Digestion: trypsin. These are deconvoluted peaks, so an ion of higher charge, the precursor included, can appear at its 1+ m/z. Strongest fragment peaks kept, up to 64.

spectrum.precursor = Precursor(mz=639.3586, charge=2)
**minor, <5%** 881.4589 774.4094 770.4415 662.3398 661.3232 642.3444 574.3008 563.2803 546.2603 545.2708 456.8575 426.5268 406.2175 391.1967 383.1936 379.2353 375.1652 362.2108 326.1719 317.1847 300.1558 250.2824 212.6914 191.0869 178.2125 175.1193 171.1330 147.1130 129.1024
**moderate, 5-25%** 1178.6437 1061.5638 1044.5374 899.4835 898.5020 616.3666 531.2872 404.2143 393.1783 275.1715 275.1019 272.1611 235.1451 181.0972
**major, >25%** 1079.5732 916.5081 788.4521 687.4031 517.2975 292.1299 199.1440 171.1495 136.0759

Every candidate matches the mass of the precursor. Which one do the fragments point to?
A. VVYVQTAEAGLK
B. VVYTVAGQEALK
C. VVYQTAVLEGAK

C, namely VVYQTAVLEGAK.

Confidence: 99%
Peak labels: y1-H2O 129.1024; immonium Y 136.0759; y1 147.1130; a2 171.1495; b2 199.1440; TAV internal 272.1611; y3 275.1715; YQ internal 292.1299; LEG internal 300.1558; b3 362.2108; YQT-H2O internal 375.1652; VYQ internal 391.1967; YQT internal 393.1783; y4 404.2143; y5 517.2975; y10-H2O++ 531.2872; y6 616.3666; y7 687.4031; y8-H2O 770.4415; y8 788.4521; y9-H2O 898.5020; y9-NH3 899.4835; y9 916.5081; y10-H2O 1061.5638; y10 1079.5732; y11 1178.6437